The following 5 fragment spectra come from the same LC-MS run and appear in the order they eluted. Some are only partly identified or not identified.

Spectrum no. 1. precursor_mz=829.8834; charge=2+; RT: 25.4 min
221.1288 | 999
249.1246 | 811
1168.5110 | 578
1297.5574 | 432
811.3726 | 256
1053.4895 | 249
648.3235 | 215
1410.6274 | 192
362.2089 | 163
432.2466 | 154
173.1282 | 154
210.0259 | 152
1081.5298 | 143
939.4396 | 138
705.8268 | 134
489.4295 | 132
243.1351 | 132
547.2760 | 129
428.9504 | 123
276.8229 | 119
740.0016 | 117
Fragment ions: {"y4": 432.2466, "y5 +D": 547.2760, "y6 +T": 648.3235, "y8 +QY": 939.4396, "y9 +N": 1053.4895, "y10 +N(deam)": 1168.5110, "y11 +E": 1297.5574, "y12 +L": 1410.6274, "y12 2+": 705.8268, "b2 +TF": 249.1246, "b3 +L": 362.2089, "a2": 221.1288, "int. LE": 243.1351}
Best hit: TFLEN(deam)NQYTDEGVK
Probability: 95%
Lower-ranked matches: TFLENN(deam)QYTDEGVK - 5%
Too few site-determining ions to place the modification firmly.
Cleavages seen: 8 of 13
Stretches of unproven order: T1-F2, Q7-Y8, E11-K14

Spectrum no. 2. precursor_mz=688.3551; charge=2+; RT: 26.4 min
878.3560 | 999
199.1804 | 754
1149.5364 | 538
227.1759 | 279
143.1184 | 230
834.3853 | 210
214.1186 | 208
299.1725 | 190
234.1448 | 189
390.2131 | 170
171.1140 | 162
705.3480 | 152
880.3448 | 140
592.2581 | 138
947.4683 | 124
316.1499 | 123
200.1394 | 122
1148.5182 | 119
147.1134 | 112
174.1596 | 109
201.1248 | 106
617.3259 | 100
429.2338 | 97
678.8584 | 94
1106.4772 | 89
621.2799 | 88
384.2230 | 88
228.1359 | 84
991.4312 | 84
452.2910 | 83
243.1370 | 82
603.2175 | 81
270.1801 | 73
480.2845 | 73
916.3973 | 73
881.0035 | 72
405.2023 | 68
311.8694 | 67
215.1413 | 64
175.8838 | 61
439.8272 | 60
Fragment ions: {"y1 +K": 147.1134, "y2 +S": 234.1448, "y5 +NEN(deam)": 592.2581, "y6 +L": 705.3480, "y7 +E": 834.3853, "y8 +I": 947.4683, "y10 +SD": 1149.5364, "b2 +IL": 227.1759, "b4 +SD": 429.2338, "a2": 199.1804, "int. LSD": 316.1499}
Best hit: ILSDIELNEN(deam)SK
Probability: 65%
Lower-ranked matches: ILSDIELN(deam)ENSK - 35%
Too few site-determining ions to place the modification firmly.

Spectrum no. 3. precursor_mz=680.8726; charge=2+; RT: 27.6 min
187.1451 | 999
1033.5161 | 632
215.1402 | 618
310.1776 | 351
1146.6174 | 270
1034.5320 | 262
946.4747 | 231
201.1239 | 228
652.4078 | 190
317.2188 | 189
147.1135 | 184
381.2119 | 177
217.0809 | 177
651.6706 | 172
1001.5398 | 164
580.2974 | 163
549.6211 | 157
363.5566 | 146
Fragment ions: {"y1 +K": 147.1135, "y3 +GI": 317.2188, "y9": 946.4747, "y10 +S": 1033.5161, "y11 +I": 1146.6174, "b2 +TL": 215.1402, "a2": 187.1451, "int. IS": 201.1239}
Best hit: TLISGTLNEN(deam)GIK
Probability: 80%
Lower-ranked matches: TLISGTLN(deam)ENGIK - 5%
Too few site-determining ions to place the modification firmly.

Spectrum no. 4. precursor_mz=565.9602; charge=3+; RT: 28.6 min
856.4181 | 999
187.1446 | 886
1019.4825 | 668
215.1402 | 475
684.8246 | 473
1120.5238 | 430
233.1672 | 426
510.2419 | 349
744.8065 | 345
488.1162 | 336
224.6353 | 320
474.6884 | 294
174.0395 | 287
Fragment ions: {"y8": 856.4181, "y9 +Y": 1019.4825, "y9 2+": 510.2419, "y10 +T": 1120.5238, "y12 2+ +FT": 684.8246, "b2 +LT": 215.1402, "a2": 187.1446}
Best hit: LTIFTTYN(deam)GHAEVTK
Probability: 80%
Lower-ranked matches: nothing close

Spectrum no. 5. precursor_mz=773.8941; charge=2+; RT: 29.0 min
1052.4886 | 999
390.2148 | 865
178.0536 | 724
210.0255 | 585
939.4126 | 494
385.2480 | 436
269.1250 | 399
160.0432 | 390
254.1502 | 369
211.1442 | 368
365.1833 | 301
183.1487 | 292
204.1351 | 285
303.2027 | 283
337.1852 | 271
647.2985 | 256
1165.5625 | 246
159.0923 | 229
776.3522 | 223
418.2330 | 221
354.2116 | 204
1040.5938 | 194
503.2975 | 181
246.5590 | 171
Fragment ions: {"y3 +GVK": 303.2027, "y4 +N(deam)": 418.2330, "y6 +ND": 647.2985, "y7 +E": 776.3522, "y8 +Y": 939.4126, "y9 +I": 1052.4886, "y10 +I": 1165.5625, "b3 +NGP": 269.1250, "b4-NH3": 365.1833}
Best hit: NGPLIIYENDN(deam)GVK
Probability: 98%
Lower-ranked matches: nothing close
Cleavages seen: 8 of 13
Stretches of unproven order: N1-P3, N9-D10, G12-K14

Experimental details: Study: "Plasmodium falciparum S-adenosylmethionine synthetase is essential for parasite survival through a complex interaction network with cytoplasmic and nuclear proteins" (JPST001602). Sample conditions: organism: Plasmodium falciparum; strain: NF54; extract: streptavidin pull-down of biotinylated proteins; method: nanoLC-MS/MS Orbitrap Exploris 480 DDA positive mode. Protease used: trypsin. Spectra were acquired by HCD fragmentation.